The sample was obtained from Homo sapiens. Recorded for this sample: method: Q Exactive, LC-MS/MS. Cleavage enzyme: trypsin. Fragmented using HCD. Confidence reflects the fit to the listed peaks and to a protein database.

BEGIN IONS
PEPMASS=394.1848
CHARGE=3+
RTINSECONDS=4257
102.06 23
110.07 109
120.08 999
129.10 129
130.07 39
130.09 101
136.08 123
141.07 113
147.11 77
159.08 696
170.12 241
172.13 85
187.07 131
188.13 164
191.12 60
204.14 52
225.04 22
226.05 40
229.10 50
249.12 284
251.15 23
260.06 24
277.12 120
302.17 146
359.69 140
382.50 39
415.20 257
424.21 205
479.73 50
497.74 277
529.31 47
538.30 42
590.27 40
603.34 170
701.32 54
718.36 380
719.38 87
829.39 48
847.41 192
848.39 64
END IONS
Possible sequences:
1) DAFEN(deam)GRWGK | secure
Modifications: deamidation on N5 | Calculated monoisotopic mass: 1179.5309 Da | Explained intensity: 74% | Backbone bonds with an ion: 6 of 9 | From protein: Cytosolic 10-formyltetrahydrofolate dehydrogenase (ALDH1L1, O75891) | Taxon: Homo sapiens
Annotation: 102.06 imm(E), 120.08 imm(F), 129.10 y(1)-H2O, 130.09 y(1)-NH3, 147.11 y(1), 159.08 a(2), 187.07 b(2), 204.14 y(2), 249.12 int FE-CO, 277.12 int FE, 302.17 y(5)^2, 359.69 y(6)^2, 415.20 y(7)-H2O^2, 424.21 y(7)^2, 497.74 y(8)^2, 603.34 y(5), 718.36 y(6), 829.39 y(7)-H2O, 847.41 y(7)